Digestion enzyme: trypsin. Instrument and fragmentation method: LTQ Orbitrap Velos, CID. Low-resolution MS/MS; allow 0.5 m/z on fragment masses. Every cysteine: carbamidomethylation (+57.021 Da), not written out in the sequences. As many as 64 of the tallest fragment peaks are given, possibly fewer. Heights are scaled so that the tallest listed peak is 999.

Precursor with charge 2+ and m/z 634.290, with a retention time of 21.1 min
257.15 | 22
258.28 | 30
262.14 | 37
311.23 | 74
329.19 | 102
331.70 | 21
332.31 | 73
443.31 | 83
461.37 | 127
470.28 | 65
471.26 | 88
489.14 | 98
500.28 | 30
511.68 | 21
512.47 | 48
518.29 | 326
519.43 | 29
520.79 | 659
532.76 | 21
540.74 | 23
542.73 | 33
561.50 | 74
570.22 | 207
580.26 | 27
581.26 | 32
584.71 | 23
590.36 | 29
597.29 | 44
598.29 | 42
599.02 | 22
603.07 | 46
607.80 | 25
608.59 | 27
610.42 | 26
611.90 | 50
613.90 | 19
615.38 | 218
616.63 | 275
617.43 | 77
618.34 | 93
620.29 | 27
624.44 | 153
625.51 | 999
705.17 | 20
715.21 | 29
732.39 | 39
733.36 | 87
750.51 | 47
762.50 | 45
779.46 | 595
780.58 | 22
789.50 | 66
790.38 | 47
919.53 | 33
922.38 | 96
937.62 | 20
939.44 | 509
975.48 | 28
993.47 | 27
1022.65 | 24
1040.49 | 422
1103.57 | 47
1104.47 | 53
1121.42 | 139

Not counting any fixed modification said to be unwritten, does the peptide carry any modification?
No.

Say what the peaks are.
- y2-18, 257.15
- y2-17, 258.28
- b4-18, 311.23
- b4, 329.19
- y3, 332.31
- y4-18, 443.31
- y4, 461.37
- b5-18, 471.26
- b5, 489.14
- y5-18, 500.28
- y5, 518.29
- y5 isotope, 519.43
- y9^2+, 520.79
- y10^2+, 570.22
- y6-17, 615.38
- b6-18, 618.34
- precursor-18^2+, 625.51
- b7-18, 732.39
- b7-17, 733.36
- b7, 750.51
- y7, 779.46
- y7 isotope, 780.58
- b8-18, 789.50
- b9-17, 919.53
- y8-17, 922.38
- y8, 939.44
- b10-18, 975.48
- b10, 993.47
- y9, 1040.49
- b11-18, 1103.57
- b11-17, 1104.47
- b11, 1121.42

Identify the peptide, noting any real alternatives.
AGVTCFNGEGQK
Assignment confidence: 99%